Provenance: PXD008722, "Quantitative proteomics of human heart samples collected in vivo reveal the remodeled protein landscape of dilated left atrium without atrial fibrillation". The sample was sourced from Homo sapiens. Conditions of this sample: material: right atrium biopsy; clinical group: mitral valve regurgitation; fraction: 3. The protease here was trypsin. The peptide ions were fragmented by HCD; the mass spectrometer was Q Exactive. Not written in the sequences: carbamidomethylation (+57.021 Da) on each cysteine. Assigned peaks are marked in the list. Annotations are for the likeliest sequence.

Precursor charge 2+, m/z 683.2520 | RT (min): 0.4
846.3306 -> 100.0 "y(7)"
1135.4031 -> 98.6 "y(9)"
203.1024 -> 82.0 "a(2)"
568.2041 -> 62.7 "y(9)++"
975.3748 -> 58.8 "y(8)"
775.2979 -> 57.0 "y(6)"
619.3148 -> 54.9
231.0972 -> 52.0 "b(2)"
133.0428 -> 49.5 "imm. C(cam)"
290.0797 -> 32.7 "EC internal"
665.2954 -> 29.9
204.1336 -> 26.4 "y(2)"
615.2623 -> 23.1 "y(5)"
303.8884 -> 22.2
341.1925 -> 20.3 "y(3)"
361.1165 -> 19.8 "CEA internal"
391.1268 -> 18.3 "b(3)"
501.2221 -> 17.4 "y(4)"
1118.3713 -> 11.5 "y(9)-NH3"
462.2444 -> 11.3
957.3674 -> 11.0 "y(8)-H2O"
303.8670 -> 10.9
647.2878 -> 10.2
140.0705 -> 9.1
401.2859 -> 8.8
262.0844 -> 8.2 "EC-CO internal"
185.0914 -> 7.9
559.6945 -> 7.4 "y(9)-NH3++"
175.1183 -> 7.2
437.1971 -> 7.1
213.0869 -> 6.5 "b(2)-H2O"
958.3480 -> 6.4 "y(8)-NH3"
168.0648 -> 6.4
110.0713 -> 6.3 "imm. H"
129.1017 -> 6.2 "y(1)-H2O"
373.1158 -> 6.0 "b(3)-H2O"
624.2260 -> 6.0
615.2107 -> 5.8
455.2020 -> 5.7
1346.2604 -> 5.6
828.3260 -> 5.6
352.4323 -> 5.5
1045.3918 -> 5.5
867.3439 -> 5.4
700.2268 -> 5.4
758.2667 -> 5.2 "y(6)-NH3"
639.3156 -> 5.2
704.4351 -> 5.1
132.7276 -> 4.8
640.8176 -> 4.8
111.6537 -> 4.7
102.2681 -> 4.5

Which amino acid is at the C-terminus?
K (lysine).

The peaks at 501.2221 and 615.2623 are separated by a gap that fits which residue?
The residue matching the gap of 114.0402 is asparagine (N), residue mass 114.0429.

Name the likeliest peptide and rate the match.
1. TECEACNCHGK (99%)

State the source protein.
Laminin subunit alpha-2 (LAMA2, P24043), residues 339 to 349.

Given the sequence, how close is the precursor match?
Against the calculated m/z of 683.2527, the error is -1.0 ppm.